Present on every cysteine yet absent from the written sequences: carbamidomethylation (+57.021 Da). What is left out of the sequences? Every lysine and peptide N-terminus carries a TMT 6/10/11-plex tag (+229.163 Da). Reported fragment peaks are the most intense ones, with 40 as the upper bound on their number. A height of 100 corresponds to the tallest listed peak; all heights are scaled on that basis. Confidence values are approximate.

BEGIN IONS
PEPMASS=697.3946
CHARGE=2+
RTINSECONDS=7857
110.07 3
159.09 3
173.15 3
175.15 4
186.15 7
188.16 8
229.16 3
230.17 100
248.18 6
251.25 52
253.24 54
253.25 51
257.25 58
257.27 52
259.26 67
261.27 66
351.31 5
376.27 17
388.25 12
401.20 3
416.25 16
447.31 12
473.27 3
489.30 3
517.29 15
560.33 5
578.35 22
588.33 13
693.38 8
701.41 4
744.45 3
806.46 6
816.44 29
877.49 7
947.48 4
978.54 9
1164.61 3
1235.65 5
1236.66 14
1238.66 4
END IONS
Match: WTALDMAK
ID confidence: confident
PTMs: only the fixed ones; Formula: C58[13C]8H106N12[15N]2O16S; Monoisotopic mass: 1392.7841 Da; Intensity explained: 38%; Stretches of unproven order: none
Labelled peaks:
| m/z | ion |
|---|---|
| 230.17 | tag ion |
| 816.44 | b5 |
| 578.35 | y3 |
| 376.27 | y1 |
| 416.25 | b1 |
| 517.29 | b2 |
| 588.33 | b3 |
| 388.25 | a1 |
| 447.31 | y2 |
| 978.54 | y7 |
| 693.38 | y4 |
| 877.49 | y6 |
| 806.46 | y5 |
| 560.33 | a3 |
| 701.41 | b4 |
| 947.48 | b6 |
| 489.30 | a2 |
| 401.20 | internal TALD |
| 159.09 | Imm-W |

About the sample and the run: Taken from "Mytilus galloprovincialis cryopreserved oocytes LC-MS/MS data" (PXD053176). Species: Mytilus galloprovincialis. The sample: material: oocytes; multiplexed conditions: seawater control, DMSO 1.5 M, ethylene glycol 1.5 M, each cryoprotectant with flash freezing or monitored slow freezing; fraction: 7. Cleavage enzyme: trypsin. The experiment used LTQ Orbitrap Elite as its mass spectrometer.